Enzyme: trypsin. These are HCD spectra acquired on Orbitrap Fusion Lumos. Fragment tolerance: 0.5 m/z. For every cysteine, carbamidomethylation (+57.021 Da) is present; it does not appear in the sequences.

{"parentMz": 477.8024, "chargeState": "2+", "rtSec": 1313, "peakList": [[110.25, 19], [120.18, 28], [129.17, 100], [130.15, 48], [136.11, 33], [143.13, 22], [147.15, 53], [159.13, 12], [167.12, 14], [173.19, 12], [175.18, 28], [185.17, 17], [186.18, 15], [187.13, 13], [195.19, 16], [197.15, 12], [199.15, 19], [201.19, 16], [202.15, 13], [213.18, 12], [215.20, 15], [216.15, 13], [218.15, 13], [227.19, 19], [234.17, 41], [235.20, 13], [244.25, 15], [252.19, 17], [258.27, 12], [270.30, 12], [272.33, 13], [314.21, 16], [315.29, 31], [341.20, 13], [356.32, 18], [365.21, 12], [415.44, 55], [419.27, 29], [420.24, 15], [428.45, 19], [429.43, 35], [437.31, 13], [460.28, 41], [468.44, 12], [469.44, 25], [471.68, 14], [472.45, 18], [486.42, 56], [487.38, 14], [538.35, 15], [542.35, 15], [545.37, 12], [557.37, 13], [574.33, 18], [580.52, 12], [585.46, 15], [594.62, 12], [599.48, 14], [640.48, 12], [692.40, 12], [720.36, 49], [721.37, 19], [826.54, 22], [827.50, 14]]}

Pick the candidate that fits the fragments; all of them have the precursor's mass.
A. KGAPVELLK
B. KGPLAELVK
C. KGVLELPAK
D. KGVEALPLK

KGVLELPAK (C). Matching b and y ions: 4 for A, 5 for B, 9 for C and 4 for D.

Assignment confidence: confident, 99%
Explained peaks:
129.17 → y1-H2O
147.15 → y1
201.19 → y2-NH3
218.15 → y2
315.29 → y3
428.45 → y4
557.37 → y5
640.48 → b6
826.54 → y8
827.50 → y8 iso1